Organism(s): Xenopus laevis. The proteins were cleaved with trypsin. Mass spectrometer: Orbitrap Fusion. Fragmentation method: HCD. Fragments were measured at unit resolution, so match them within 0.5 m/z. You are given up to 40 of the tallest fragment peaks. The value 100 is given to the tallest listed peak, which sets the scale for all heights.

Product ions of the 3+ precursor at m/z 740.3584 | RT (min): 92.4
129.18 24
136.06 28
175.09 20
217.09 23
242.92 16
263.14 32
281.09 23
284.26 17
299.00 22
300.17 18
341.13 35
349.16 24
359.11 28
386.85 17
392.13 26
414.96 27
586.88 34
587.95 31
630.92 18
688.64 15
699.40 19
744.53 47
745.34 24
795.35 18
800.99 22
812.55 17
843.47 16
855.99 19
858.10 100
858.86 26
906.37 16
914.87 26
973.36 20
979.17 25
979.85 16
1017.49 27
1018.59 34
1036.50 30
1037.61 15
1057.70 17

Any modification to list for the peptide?
Modifications to report: none.

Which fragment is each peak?
175.09: y1, 349.16: y3, 586.88: y9 2+, 744.53: y12 2+, 800.99: y13 2+, 858.10: y14 2+, 914.87: y15 2+, 979.17: y16 2+, 1036.50: y17 2+, 263.14: b2, 392.13: b3, 979.85: b16 2+, 136.06: imm. Y

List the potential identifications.
FDEINLLSDYRFLEDSSR
Estimated probability: 0.99

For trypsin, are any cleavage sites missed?
n = 1; after R11.